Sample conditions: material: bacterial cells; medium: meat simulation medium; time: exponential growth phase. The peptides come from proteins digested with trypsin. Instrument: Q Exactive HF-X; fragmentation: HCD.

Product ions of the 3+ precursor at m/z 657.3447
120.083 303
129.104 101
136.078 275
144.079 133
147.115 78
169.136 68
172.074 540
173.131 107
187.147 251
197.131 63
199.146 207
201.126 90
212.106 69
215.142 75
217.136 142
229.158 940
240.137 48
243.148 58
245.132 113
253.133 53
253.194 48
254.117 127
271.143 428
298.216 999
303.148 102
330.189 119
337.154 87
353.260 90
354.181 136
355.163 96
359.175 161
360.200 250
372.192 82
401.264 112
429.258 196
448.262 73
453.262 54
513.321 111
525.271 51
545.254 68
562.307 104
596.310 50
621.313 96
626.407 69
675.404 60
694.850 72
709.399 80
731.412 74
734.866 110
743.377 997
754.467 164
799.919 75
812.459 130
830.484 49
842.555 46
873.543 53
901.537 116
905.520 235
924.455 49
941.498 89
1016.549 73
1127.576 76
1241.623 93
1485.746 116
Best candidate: NGVTIPFNWEHINGPFK [firm, 99%]
Molecular formula: C93H132N24O24; Precursor error: +14.0 ppm; Bonds covered: 12 of 16; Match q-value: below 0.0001; Residues whose order the peaks leave open: N1-G2, H11-I12, G14-F16
Peak annotations: 147.115 (y1) | 448.262 (y4) | 562.307 (y5) | 812.459 (y7) | 941.498 (y8) | 1127.576 (y9) | 1241.623 (y10) | 621.313 (y10 2+) | 694.850 (y11 2+) | 1485.746 (y12) | 743.377 (y12 2+) | 799.919 (y13 2+) | 172.074 (b2) | 271.143 (b3) | 372.192 (b4) | 129.104 (y1-H2O) | 734.866 (y12-NH3 2+) | 253.133 (b3-H2O) | 254.117 (b3-NH3) | 354.181 (b4-H2O) | 355.163 (b4-NH3) | 144.079 (a2) | 243.148 (a3) | 359.175 (PFN internal) | 545.254 (PFNW internal) | 120.083 (F immonium)
Further peaks fit a co-eluting peptide: RATLALQFYPVLAGSAYK, 3+, precursor 657.04. Ions: 513.321 (b5) | 525.271 (y5) | 596.310 (y6) | 626.407 (b6) | 709.399 (y7) | 754.467 (b7) | 901.537 (b8) | 905.520 (y9)